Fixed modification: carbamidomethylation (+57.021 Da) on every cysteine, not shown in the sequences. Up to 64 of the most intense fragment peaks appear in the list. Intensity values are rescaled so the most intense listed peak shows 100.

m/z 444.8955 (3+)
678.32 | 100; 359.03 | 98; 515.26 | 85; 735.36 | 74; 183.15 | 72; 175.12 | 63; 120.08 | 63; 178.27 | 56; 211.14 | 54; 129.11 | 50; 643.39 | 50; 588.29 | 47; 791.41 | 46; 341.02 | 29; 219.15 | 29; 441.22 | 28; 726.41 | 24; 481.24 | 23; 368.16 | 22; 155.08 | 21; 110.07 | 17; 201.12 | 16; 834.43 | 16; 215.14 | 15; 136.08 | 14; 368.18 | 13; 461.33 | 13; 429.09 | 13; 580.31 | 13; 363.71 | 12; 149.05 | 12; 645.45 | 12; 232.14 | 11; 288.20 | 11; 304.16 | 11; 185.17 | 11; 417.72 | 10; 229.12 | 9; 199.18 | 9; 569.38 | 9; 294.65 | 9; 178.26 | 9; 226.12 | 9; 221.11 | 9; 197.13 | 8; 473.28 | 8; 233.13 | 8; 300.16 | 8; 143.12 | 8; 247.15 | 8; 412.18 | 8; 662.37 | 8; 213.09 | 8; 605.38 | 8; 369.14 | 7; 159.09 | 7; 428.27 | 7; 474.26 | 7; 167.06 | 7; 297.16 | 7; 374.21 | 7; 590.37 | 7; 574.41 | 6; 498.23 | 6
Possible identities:
1) QAADLVFFHER	99%
Modifications: none
Calculated monoisotopic mass: 1331.6622 Da
Precursor mass error: +1.8 ppm
Matched intensity: 36%
Cleavages seen: 7 of 10
Organism: Rhizobium etli
Residues the ladder does not order: Q1-D4
What each peak is: 110.07 = Imm-H | 120.08 = Imm-F | 175.12 = y1 | 221.11 = y3²⁺ | 294.65 = y4²⁺ | 300.16 = int. ADL | 304.16 = y2 | 368.16 = b4-H2O | 368.18 = y5²⁺ | 369.14 = b4-NH3 | 417.72 = y6²⁺ | 441.22 = y3 | 474.26 = y7²⁺ | 481.24 = b5-H2O | 515.26 = b9²⁺ | 580.31 = b6-H2O | 588.29 = y4 | 735.36 = y5 | 834.43 = y6

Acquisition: The origin of the sample is Rhizobium etli CFN 42. Sample conditions: strain: CFN42; material: bacteroids from root nodules; setting: symbiosis with Phaseolus vulgaris; time: 18 days post-inoculation. For digestion, trypsin was used. Spectra were recorded on LTQ using HCD fragmentation.